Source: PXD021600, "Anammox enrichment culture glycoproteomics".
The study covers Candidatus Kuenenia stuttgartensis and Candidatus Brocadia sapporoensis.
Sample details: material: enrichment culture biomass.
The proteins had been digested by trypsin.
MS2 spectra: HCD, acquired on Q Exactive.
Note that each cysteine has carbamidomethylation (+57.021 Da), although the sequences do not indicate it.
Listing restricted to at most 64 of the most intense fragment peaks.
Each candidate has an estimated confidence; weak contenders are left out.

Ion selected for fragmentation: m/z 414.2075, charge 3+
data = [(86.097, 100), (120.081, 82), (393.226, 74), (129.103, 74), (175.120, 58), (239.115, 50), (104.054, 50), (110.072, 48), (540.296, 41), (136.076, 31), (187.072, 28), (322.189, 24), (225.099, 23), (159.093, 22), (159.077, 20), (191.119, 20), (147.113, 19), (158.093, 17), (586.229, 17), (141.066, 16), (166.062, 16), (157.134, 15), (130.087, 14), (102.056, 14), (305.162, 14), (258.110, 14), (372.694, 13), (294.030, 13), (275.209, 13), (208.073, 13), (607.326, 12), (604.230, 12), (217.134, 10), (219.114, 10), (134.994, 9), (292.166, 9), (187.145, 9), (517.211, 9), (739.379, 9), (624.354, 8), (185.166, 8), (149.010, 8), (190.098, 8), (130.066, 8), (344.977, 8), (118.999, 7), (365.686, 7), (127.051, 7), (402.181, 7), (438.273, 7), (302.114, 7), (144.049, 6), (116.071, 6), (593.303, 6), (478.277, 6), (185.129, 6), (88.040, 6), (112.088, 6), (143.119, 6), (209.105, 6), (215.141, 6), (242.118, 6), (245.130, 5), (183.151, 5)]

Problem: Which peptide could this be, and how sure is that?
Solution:
  MGEALDWYKK (0.99)

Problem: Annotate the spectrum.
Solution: 86.097 = imm. L/I, 129.103 = y1-H2O, 104.054 = imm. M, 136.076 = imm. Y, 159.093 = imm. W, 147.113 = y1, 130.087 = y1-NH3, 102.056 = imm. E, 258.110 = GEA internal, 275.209 = y2, 607.326 = y4-NH3, 739.379 = y5, 624.354 = y4, 438.273 = y3, 88.040 = imm. D